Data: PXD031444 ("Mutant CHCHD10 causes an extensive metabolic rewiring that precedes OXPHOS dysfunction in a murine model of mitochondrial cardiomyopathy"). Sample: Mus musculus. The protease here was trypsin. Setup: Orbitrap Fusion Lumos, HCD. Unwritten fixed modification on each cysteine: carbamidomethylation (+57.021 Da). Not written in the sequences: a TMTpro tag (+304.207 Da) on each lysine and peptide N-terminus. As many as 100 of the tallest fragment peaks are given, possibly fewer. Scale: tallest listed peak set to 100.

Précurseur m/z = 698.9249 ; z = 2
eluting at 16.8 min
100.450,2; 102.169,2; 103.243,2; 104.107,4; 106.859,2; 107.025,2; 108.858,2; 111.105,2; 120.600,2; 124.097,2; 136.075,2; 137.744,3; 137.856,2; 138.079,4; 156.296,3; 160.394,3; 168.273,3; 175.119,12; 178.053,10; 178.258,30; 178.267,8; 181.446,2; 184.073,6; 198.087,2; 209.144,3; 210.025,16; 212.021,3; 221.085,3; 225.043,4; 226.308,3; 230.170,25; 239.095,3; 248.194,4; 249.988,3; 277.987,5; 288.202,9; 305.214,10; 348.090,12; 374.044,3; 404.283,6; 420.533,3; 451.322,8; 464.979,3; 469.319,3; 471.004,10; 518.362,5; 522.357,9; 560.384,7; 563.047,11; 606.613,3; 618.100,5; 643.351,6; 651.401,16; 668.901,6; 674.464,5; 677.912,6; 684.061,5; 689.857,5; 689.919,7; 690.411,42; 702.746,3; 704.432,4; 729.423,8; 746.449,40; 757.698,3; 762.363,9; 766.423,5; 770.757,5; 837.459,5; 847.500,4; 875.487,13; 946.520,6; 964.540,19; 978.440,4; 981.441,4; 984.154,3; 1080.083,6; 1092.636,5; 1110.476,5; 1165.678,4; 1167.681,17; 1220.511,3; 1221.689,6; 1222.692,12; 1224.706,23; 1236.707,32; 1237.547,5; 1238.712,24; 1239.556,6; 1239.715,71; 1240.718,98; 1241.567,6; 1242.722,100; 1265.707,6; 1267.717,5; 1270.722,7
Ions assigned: 305.214 whole tag, 404.283 b(1), 451.322 y(1), 522.357 y(2), 560.384 b(2), 651.401 y(3), 689.919 precursor-H2O 2+, 690.411 precursor-NH3 2+, 729.423 b(4)-NH3, 746.449 b(4), 766.423 y(4), 837.459 y(5), 847.500 a(5), 875.487 b(5), 946.520 b(6)
Proposed sequence: VRADEAK
Chance of being right: 98%
Calculated mass: 1395.8331 Da
Backbone bonds with an ion: 6 of 6
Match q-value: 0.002
Protein match: Laminin subunit beta-1 (Lamb1, P02469)
Protein positions: 1470-1476
Taxon: Mus musculus
Observed mass: 1395.835 Da
Residues whose order the peaks leave open: none